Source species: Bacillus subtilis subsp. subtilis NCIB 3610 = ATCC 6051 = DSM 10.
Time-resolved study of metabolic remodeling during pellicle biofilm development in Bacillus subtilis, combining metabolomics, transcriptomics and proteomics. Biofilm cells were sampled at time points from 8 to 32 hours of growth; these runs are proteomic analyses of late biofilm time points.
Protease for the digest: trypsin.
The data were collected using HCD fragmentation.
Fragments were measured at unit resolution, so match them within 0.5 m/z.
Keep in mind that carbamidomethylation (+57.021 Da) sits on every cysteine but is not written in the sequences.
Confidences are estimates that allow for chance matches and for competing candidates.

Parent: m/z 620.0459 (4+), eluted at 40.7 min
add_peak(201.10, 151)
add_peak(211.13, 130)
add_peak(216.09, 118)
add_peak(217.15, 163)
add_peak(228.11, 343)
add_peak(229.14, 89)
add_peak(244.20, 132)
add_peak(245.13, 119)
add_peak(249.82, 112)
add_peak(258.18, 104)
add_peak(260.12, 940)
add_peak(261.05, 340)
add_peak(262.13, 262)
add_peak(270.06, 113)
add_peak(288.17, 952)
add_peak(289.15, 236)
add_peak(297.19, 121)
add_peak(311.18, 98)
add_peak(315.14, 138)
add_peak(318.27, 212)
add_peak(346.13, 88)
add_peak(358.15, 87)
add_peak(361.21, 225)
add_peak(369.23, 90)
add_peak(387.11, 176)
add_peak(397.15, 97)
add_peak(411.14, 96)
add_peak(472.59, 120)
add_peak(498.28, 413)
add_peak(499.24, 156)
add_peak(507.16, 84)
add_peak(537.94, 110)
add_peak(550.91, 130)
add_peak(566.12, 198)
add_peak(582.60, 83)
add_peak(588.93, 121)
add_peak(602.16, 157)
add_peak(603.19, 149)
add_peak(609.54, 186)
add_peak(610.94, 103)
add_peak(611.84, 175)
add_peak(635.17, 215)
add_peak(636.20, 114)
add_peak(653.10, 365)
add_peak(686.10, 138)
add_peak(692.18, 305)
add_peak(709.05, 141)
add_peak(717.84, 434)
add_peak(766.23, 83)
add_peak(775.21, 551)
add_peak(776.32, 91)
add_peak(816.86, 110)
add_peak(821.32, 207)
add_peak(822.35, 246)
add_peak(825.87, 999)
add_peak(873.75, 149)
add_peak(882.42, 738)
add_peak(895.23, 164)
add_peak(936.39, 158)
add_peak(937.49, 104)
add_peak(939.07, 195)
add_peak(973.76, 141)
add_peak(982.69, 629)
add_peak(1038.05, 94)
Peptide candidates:
  TWVQSILTDESSGHDWHHVSR: very high
Formula: C108H157N33O35 | Calculated monoisotopic mass: 2476.1520 Da | Precursor mass error: +1.0 ppm | Bond coverage: 11 of 20 | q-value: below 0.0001 | From protein: Uncharacterized protein YpgQ (ypgQ, P54168) | Protein's organism: Bacillus subtilis
Explained peaks: 249.82 is y(4)++, 260.12 is a(2), 270.06 is b(2)-H2O, 288.17 is b(2), 318.27 is y(5)++, 361.21 is y(3), 369.23 is b(3)-H2O, 387.11 is b(3), 498.28 is y(4), 499.24 is y(4) isotope, 602.16 is b(5), 609.54 is y(10)++, 635.17 is y(5), 636.20 is y(5) isotope, 653.10 is y(11)++, 775.21 is y(13)++, 821.32 is y(6), 936.39 is y(7), 937.49 is y(7) isotope